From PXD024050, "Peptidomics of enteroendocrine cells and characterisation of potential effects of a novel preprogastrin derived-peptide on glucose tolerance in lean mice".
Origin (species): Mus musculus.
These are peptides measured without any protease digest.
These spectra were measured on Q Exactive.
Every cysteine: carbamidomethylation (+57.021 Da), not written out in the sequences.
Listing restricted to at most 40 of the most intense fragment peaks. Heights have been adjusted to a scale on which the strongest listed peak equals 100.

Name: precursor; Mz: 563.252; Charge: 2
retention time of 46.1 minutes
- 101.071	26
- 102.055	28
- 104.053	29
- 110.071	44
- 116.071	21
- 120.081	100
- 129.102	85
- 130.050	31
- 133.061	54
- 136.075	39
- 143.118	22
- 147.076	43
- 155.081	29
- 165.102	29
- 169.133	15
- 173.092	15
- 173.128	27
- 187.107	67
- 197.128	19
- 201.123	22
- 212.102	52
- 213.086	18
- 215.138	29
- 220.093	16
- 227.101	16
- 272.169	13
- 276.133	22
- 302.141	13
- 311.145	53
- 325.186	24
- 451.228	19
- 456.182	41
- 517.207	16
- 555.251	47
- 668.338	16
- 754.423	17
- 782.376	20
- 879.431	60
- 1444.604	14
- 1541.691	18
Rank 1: MDPNIVGNEH (highly likely, 90%)
Modifications: none | Chemical formula: C46H72N14O17S | Share of listed intensity explained: 24% | Bond coverage: 5 of 9 | Observed mass: 1124.489 Da
Peak annotations: 102.055: imm(E), 104.053: imm(M), 110.071: imm(H), 325.186: internal PNI, 456.182: y4, 555.251: y5, 668.338: y6, 782.376: y7, 879.431: y8